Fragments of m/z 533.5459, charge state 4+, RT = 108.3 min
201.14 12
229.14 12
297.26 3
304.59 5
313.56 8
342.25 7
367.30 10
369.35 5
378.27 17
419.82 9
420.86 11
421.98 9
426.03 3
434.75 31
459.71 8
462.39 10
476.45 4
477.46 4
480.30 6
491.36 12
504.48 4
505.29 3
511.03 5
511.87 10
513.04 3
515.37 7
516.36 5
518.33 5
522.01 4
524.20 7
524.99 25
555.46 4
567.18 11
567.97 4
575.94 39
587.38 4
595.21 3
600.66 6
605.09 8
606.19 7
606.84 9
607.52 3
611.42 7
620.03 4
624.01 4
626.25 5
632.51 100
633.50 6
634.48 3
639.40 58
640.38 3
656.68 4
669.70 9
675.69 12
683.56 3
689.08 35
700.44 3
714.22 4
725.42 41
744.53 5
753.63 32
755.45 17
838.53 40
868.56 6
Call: FR[Label:13C(6)15N(4)]PSQEIIQVWHAVGAFK[Label:13C(6)15N(2)] 99%
Formula: C88[13C]12H149N21[15N]6O24
Error: +2.4 ppm
Backbone bonds with an ion: 7 of 17
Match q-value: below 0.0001
Precursor neutral mass: 2130.154 Da
Marked peaks:
201.14 12 unknown
229.14 12 unknown
297.26 3 unknown
304.59 5 unknown
313.56 8 b(5)++
342.25 7 unknown
367.30 10 unknown
369.35 5 unknown
378.27 17 b(6)++
419.82 9 unknown
420.86 11 unknown
421.98 9 unknown
426.03 3 unknown
434.75 31 b(7)++
459.71 8 unknown
462.39 10 y(8)++
476.45 4 unknown
477.46 4 unknown
480.30 6 b(4)-H2O+
491.36 12 b(8)++
504.48 4 unknown
505.29 3 unknown
511.03 5 unknown
511.87 10 y(9)++
513.04 3 unknown
515.37 7 unknown
516.36 5 unknown
518.33 5 unknown
522.01 4 unknown
524.20 7 unknown
524.99 25 unknown
555.46 4 b(9)++
567.18 11 unknown
567.97 4 unknown
575.94 39 y(10)++
587.38 4 unknown
595.21 3 unknown
600.66 6 unknown
605.09 8 unknown
606.19 7 unknown
606.84 9 y(16)+++
607.52 3 unknown
611.42 7 unknown
620.03 4 unknown
624.01 4 unknown
626.25 5 b(5)+
632.51 100 y(11)++
633.50 6 unknown
634.48 3 unknown
639.40 58 unknown
640.38 3 unknown
656.68 4 unknown
669.70 9 unknown
675.69 12 unknown
683.56 3 unknown
689.08 35 y(12)++
700.44 3 unknown
714.22 4 unknown
725.42 41 unknown
744.53 5 unknown
753.63 32 y(13)++
755.45 17 b(6)+
838.53 40 unknown
868.56 6 b(7)+

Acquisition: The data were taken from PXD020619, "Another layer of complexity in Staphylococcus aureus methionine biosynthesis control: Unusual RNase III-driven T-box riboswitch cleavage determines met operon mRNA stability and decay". The sample is from Staphylococcus aureus subsp. aureus str. Newman. The digesting enzyme was trypsin. Spectra were acquired by CID fragmentation. Fragments were measured at unit resolution, so match them within 0.5 m/z.